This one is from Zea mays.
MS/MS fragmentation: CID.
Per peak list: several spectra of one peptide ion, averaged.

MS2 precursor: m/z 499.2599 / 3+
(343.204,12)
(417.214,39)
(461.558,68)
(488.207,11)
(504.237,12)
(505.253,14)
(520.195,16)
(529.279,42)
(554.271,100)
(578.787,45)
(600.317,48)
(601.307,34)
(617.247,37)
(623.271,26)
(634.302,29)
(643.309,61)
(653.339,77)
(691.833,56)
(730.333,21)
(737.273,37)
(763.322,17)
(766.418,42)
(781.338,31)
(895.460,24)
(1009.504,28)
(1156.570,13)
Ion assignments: 417.214 (y3 +QNR); 554.271 (y4 +H); 653.339 (y5 +V); 766.418 (y6 +L); 895.460 (y7 +E); 1009.504 (y8 +N); 505.253 (y8++); 1156.570 (y9 +F); 578.787 (y9++); 643.309 (y10++ +E); 691.833 (y11++ +P); 461.558 (y11+++); 730.333 (b6); 634.302 (y10-H2O++); 488.207 (int PEFN); 504.237 (int FNEL); 520.195 (int EFNE); 617.247 (int PEFNE)
Interpretation: IPEFNELVHQNR
Match confidence: confident, 99%
Mods: none | Elemental formula: C66H102N20O20 | Monoisotopic mass: 1494.7579 Da | Backbone bonds with an ion: 9 of 11 | Residues whose order the peaks leave open: Q10-R12